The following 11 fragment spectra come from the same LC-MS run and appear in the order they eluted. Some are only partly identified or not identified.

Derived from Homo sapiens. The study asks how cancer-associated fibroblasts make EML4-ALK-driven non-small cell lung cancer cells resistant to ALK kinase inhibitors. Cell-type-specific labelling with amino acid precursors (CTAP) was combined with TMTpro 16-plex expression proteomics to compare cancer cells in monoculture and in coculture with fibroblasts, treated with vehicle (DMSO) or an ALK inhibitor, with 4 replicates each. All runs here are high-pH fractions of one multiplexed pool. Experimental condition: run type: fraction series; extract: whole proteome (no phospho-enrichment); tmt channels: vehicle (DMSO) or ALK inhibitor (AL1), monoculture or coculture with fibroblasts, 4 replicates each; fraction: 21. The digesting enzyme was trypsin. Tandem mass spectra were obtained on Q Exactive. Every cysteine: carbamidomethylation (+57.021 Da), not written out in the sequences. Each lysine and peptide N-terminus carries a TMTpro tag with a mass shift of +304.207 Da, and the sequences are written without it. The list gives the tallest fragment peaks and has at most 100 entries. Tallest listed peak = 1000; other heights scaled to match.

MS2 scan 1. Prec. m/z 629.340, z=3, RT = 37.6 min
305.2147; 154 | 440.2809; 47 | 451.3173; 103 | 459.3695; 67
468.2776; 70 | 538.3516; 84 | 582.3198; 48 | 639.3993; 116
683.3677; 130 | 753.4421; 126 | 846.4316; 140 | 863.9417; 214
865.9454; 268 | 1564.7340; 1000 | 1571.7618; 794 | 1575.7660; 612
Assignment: YNTYMRNTSK
How sure: 99%
Molecular formula: C70[13C]14H134N18[15N]4O24S; Bond coverage: 8 of 9
Assignments: 305.2147 (intact tag), 440.2809 (a1), 451.3173 (y1), 468.2776 (b1), 538.3516 (y2), 582.3198 (b2), 639.3993 (y3), 683.3677 (b3), 753.4421 (y4), 846.4316 (b4)

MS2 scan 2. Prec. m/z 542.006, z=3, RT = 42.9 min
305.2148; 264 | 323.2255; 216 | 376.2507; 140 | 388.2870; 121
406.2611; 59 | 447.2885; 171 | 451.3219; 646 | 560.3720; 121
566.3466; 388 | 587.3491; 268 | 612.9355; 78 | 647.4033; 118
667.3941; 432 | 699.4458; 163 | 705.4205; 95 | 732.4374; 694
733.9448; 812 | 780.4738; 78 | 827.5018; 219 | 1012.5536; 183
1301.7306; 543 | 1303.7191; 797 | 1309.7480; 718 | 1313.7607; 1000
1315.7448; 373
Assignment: AALRQITDK
How sure: 99%
Molecular formula: C59[13C]14H128N16[15N]4O20; Bond coverage: 7 of 8
Assignments: 305.2148 (intact tag), 376.2507 (b1), 447.2885 (b2), 451.3219 (y1), 560.3720 (b3), 566.3466 (y2), 587.3491 (b8 2+), 667.3941 (y3), 699.4458 (b4-NH3), 780.4738 (y4), 827.5018 (b5-NH3)

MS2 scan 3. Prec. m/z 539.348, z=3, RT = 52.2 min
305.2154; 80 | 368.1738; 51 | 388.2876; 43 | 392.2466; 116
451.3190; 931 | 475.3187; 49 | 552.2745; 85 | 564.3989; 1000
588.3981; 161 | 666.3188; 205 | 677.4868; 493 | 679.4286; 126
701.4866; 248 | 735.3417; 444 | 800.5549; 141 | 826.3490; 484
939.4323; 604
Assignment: AVILVHDIK
How sure: 90%
Molecular formula: C63[13C]14H132N14[15N]4O18; Bond coverage: 7 of 8
Assignments: 305.2154 (intact tag), 451.3190 (y1), 475.3187 (b2), 564.3989 (y2), 588.3981 (b3), 679.4286 (y3), 701.4866 (b4), 800.5549 (b5)

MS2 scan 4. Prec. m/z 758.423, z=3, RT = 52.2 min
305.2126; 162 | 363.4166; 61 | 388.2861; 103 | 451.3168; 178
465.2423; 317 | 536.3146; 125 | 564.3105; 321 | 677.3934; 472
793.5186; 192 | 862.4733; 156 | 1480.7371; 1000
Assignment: CVINATGPFTDSVRK
How sure: 90%
Molecular formula: C87[13C]14H167N23[15N]4O29S; Bond coverage: 6 of 14
Assignments: 305.2126 (intact tag), 451.3168 (y1), 465.2423 (b1), 536.3146 (a2), 564.3105 (b2), 677.3934 (b3), 793.5186 (y4), 862.4733 (b5), 1480.7371 (b11)

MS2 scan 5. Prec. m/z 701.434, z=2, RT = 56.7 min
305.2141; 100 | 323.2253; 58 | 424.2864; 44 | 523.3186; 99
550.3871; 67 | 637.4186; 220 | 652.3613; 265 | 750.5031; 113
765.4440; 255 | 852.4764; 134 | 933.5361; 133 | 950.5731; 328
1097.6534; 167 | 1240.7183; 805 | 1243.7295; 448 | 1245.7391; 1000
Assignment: FAELSVK
How sure: 99%
Molecular formula: C53[13C]14H110N10[15N]4O17; Bond coverage: 5 of 6
Assignments: 305.2141 (intact tag), 424.2864 (a1), 523.3186 (b2), 550.3871 (y2), 637.4186 (y3), 652.3613 (b3), 750.5031 (y4), 765.4440 (b4), 852.4764 (b5), 933.5361 (b6-H2O), 950.5731 (y6)

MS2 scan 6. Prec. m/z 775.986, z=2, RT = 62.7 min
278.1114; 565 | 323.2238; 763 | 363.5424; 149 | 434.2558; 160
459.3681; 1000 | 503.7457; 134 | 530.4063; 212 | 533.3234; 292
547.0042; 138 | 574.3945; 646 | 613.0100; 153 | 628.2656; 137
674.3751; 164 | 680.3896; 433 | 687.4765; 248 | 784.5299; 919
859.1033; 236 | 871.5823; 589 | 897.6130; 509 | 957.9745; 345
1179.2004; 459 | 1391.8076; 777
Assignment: no reliable match

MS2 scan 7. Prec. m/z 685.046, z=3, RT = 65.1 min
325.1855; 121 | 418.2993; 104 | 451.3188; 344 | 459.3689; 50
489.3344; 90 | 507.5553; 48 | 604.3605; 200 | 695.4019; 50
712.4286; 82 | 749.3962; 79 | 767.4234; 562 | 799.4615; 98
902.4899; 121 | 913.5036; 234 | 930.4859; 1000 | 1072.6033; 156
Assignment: LADYYPINSNFK
How sure: 99%
Molecular formula: C84[13C]14H147N17[15N]4O26; Bond coverage: 9 of 11
Assignments: 325.1855 (int. PIN), 418.2993 (b1), 451.3188 (y1), 489.3344 (b2), 604.3605 (b3), 695.4019 (y3-NH3), 712.4286 (y3), 767.4234 (b4), 799.4615 (y4), 902.4899 (a5), 913.5036 (y5), 930.4859 (b5)

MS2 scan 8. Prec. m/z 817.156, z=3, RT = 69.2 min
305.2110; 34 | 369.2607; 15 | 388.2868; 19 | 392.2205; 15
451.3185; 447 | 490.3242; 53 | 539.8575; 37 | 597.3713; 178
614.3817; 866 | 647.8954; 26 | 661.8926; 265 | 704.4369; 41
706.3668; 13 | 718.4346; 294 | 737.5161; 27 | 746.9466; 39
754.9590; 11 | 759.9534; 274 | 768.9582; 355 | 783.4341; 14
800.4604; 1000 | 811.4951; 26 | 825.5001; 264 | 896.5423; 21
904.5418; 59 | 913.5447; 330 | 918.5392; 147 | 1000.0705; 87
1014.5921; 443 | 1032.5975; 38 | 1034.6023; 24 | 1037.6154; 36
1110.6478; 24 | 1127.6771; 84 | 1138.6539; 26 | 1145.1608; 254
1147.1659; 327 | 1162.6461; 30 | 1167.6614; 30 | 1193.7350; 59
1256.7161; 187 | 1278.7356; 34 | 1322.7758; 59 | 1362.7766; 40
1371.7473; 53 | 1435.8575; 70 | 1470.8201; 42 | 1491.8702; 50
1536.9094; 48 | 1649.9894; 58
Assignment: KLEVDEITLWYK
How sure: 99%
Molecular formula: C97[13C]21H188N18[15N]6O30; Bond coverage: 10 of 11
Assignments: 305.2110 (intact tag), 369.2607 (b1 2+), 392.2205 (y3-NH3 2+), 451.3185 (y1), 490.3242 (b3 2+), 539.8575 (b4 2+), 597.3713 (b5 2+), 614.3817 (y2), 661.8926 (b6 2+), 718.4346 (b7 2+), 737.5161 (b1), 759.9534 (b8-H2O 2+), 768.9582 (b8 2+), 783.4341 (y3-NH3), 800.4604 (y3), 825.5001 (b9 2+), 913.5447 (y4), 918.5392 (b10 2+), 1000.0705 (b11 2+), 1014.5921 (y5), 1110.6478 (y6-NH3), 1127.6771 (y6), 1193.7350 (b5), 1256.7161 (y7), 1322.7758 (b6), 1371.7473 (y8), 1435.8575 (b7), 1470.8201 (y9), 1536.9094 (b8), 1649.9894 (b9)

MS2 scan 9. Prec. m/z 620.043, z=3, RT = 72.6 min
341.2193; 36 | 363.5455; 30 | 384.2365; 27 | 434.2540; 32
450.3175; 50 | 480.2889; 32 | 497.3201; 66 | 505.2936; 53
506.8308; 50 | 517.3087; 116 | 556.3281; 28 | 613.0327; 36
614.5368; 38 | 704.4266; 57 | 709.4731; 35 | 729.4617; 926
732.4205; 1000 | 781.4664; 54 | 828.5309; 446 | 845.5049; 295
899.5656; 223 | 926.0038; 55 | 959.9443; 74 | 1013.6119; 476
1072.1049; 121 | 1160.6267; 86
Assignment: EANLLNAVIVQRLT
How sure: 99%
Molecular formula: C76[13C]7H145N21[15N]2O24; Bond coverage: 8 of 13
Assignments: 341.2193 (int. NLL), 384.2365 (int. VQR), 434.2540 (b1), 497.3201 (int. IVQR), 505.2936 (b2), 517.3087 (y4), 704.4266 (a4), 729.4617 (y6), 732.4205 (b4), 828.5309 (y7), 845.5049 (b5), 899.5656 (y8), 1013.6119 (y9)

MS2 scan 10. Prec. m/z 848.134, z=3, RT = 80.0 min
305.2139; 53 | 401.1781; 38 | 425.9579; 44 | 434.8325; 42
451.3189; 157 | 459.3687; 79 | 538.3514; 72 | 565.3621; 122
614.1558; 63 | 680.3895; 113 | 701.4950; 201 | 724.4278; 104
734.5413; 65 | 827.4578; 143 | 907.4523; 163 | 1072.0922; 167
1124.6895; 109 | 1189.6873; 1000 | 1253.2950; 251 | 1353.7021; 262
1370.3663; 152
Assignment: EVAGMDYLAVPSPLAWSK
How sure: 90%
Molecular formula: C105[13C]14H186N22[15N]4O32S; Bond coverage: 5 of 17
Assignments: 305.2139 (intact tag), 451.3189 (y1), 538.3514 (y2), 724.4278 (y3), 907.4523 (b6), 1189.6873 (y8), 1353.7021 (b10)

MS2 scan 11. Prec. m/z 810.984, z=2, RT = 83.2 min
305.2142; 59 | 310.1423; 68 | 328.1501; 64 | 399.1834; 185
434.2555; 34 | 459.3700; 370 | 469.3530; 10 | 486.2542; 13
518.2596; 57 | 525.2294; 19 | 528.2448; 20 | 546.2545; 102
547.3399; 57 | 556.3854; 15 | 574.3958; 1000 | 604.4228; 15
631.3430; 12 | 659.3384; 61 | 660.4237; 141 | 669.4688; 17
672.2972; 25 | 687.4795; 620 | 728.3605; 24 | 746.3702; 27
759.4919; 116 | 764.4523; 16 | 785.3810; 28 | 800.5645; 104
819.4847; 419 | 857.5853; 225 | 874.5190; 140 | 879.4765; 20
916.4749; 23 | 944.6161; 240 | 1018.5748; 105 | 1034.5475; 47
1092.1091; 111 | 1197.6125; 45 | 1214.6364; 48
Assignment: unidentified